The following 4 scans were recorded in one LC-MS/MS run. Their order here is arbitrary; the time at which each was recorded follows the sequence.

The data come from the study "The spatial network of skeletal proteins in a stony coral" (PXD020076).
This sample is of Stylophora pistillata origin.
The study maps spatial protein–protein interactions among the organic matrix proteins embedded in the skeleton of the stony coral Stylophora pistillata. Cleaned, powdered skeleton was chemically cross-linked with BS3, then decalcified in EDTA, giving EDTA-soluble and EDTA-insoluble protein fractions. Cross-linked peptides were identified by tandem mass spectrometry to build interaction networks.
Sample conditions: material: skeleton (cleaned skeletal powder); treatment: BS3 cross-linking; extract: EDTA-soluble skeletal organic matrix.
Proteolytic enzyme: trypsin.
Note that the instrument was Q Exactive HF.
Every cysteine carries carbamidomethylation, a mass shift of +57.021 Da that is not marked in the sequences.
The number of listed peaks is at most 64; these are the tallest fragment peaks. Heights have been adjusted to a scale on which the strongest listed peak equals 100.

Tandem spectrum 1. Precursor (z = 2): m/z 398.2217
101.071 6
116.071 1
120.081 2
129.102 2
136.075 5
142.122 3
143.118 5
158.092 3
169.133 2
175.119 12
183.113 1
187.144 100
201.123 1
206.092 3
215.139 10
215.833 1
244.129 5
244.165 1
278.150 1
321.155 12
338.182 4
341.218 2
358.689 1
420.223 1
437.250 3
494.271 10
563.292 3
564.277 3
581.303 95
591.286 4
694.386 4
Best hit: TLSGVYR
Certainty: near certain, 99%
Fragment assignments: 136.075 [imm(Y)], 158.092 [y_1-NH3], 175.119 [y_1], 183.113 [int(LS-H2O)], 187.144 [a_2], 201.123 [int(LS)], 215.139 [b_2], 244.129 [int(SGV)], 321.155 [y_2-NH3], 338.182 [y_2], 420.223 [y_3-NH3], 437.250 [y_3], 494.271 [y_4], 563.292 [y_5-H2O], 564.277 [y_5-NH3], 581.303 [y_5], 694.386 [y_6]
Elution time: 42.5 minutes

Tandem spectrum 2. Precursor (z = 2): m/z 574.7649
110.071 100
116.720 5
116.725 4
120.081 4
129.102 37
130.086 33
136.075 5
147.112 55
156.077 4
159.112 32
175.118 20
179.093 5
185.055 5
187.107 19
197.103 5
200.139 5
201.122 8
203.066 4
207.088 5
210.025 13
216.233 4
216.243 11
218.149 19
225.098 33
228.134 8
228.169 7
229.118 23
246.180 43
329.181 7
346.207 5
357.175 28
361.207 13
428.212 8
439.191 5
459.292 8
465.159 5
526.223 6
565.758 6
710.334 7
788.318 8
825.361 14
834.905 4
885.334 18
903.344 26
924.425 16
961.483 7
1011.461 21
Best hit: HSVDSFDDVK
Certainty: near certain, 99%
Fragment assignments: 110.071 [imm(H)], 120.081 [imm(F)], 129.102 [y_1-H2O], 130.086 [y_1-NH3], 147.112 [y_1], 159.112 [int(SV-CO)], 185.055 [int(DS-H2O)], 187.107 [int(SV)], 197.103 [a_2], 203.066 [int(DS)], 207.088 [b_2-H2O], 225.098 [b_2], 228.169 [y_2-H2O], 246.180 [y_2], 361.207 [y_3], 439.191 [b_4], 465.159 [int(DSFD)], 526.223 [b_5], 565.758 [p-H2O++], 710.334 [y_6], 788.318 [b_7], 825.361 [y_7], 885.334 [b_8-H2O], 903.344 [b_8], 924.425 [y_8], 1011.461 [y_9]
Elution time: 45.1 minutes

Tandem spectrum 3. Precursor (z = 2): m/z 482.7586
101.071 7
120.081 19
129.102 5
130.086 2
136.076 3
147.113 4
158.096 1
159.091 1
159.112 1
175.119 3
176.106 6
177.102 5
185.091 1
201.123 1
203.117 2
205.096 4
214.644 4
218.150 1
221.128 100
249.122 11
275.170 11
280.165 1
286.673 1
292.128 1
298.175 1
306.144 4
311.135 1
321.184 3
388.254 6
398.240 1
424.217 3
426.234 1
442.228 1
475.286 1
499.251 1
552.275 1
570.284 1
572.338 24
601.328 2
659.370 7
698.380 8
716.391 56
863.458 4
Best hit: TFGSPSLGAK
Certainty: near certain, 99%
Fragment assignments: 120.081 [imm(F)], 129.102 [y_1-H2O], 130.086 [y_1-NH3], 147.113 [y_1], 177.102 [int(FG-CO)], 185.091 [int(SP)], 201.123 [y_2-NH3], 205.096 [int(FG)], 218.150 [y_2], 221.128 [a_2], 249.122 [b_2], 275.170 [y_3], 280.165 [int(PSL-H2O)], 286.673 [y_6++], 292.128 [int(FGS)], 298.175 [int(PSL)], 306.144 [b_3], 321.184 [y_7-H2O++], 388.254 [y_4], 426.234 [int(PSLGA)], 475.286 [y_5], 572.338 [y_6], 659.370 [y_7], 698.380 [y_8-H2O], 716.391 [y_8], 863.458 [y_9]
Elution time: 52.7 minutes

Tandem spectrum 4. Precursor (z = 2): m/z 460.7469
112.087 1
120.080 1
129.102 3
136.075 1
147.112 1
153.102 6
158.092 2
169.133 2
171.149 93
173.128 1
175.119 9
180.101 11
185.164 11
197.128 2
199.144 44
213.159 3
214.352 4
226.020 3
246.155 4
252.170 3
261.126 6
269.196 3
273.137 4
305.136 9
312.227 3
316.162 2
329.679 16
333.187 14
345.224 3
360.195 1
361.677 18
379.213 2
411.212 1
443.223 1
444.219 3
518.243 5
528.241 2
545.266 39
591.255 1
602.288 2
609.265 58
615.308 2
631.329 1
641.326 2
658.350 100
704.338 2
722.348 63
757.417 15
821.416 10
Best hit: VVIM[Oxidation]ESAR
Certainty: near certain, 98%
Fragment assignments: 112.087 [imm(R-NH3)], 158.092 [y_1-NH3], 171.149 [a_2], 175.119 [y_1], 185.164 [int(VI-CO)], 199.144 [b_2], 213.159 [int(VI)], 246.155 [y_2], 261.126 [int(IM[Oxidation])], 273.137 [y_5-CH4SO++], 305.136 [y_5++], 312.227 [b_3], 316.162 [y_3-NH3], 329.679 [y_6-CH4SO++], 333.187 [y_3], 360.195 [int(VIM[Oxidation])], 361.677 [y_6++], 379.213 [y_7-CH4SO++], 411.212 [y_7++], 444.219 [y_4-H2O], 545.266 [y_5-CH4SO], 591.255 [y_5-H2O], 609.265 [y_5], 658.350 [y_6-CH4SO], 704.338 [y_6-H2O], 722.348 [y_6], 757.417 [y_7-CH4SO], 821.416 [y_7]
Elution time: 37.3 minutes